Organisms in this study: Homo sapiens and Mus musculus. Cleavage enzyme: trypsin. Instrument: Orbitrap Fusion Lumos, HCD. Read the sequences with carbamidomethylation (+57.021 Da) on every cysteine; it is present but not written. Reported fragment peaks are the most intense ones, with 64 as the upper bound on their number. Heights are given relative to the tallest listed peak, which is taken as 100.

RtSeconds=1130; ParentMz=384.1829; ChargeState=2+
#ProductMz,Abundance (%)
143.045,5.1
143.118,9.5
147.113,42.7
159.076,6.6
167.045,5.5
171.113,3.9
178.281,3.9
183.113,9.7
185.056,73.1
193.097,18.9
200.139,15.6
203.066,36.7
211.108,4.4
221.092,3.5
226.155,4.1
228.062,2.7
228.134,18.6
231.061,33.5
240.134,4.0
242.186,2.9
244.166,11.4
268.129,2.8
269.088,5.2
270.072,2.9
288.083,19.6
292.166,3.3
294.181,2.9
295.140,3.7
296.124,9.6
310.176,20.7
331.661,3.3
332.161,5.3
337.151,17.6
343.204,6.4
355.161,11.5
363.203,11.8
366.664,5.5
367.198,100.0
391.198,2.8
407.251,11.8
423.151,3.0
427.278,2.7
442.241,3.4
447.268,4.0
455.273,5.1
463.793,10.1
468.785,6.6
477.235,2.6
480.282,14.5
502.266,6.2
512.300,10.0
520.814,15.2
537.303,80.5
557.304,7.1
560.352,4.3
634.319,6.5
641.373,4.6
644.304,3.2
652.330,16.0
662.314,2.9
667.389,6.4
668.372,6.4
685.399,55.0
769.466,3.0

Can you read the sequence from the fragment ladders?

A neutral mass of 766.351 Da follows from the precursor at m/z 384.1829 with charge 2+.

From the C-terminus, the y series, with water plus one proton (19.018) as its origin:
y1 147.113: +128.095 = K
y2 310.176: +163.063 = Y
y3 367.198: +57.022 = G
y4 480.282: +113.084 = L/I
y5 537.303: +57.021 = G
y6 652.330: +115.027 = D
Remainder from the last y ion to MH+: 115.03 = D

From a start of one proton (1.007), the b ions read from the N-terminal end:
b2 231.061: +230.054 = tentatively D + D
b3 288.083: +57.022 = G

Result: DDGIGYK, 766.350 Da (calculated). The mass differences alone cannot distinguish L from I.

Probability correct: 99%
Assigned peaks: 143.118 internal GI-CO, 147.113 y1, 171.113 internal GI, 193.097 internal GY-CO, 203.066 a2, 221.092 internal GY, 228.134 internal GIG, 231.061 b2, 270.072 b3-H2O, 288.083 b3, 292.166 y2-H2O, 310.176 y2, 367.198 y3, 391.198 internal GIGY, 480.282 y4, 537.303 y5, 634.319 y6-H2O, 652.330 y6